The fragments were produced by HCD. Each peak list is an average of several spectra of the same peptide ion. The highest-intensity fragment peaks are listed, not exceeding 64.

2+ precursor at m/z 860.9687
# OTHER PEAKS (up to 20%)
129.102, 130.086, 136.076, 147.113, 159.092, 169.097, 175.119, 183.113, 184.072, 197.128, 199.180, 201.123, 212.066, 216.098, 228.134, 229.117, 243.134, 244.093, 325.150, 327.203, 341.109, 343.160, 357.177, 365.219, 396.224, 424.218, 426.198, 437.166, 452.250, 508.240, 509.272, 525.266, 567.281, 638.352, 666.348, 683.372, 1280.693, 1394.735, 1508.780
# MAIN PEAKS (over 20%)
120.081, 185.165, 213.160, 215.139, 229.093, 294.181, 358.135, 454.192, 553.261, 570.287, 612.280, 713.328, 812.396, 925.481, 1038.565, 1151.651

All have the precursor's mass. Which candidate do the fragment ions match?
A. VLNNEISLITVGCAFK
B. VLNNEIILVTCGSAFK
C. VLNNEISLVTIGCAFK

Choose B, VLNNEIILVTCGSAFK. b and y ions matched in the spectrum: 13 for A, 18 for B and 14 for C.

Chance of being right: 0.99
Fragment ions:
| m/z | ion |
|---|---|
| 1038.565 | y10 |
| 925.481 | y9 |
| 713.328 | y7 |
| 812.396 | y8 |
| 185.165 | a2 |
| 358.135 | internal-NNE |
| 1151.651 | y11 |
| 213.160 | b2 |
| 229.093 | internal-NN |
| 570.287 | b5 |
| 612.280 | y6 |
| 120.081 | imm. F |
| 553.261 | b5-NH3 |
| 294.181 | y2 |
| 215.139 | internal-EI-CO |
| 509.272 | y5 |
| 129.102 | y1-H2O |
| 244.093 | internal-NE |
| 357.177 | internal-NEI |
| 147.113 | y1 |
| 327.203 | b3 |
| 1280.693 | y12 |
| 228.134 | internal-LN |
| 365.219 | y3 |
| 452.250 | y4 |
| 666.348 | b6-NH3 |
| 1394.735 | y13 |
| 424.218 | b4-NH3 |
| 1508.780 | y14 |
| 683.372 | b6 |
| 201.123 | internal-VT |
| 243.134 | internal-EI |
| 130.086 | y1-NH3 |
| 216.098 | internal-GSA |
| 183.113 | internal-VT-H2O |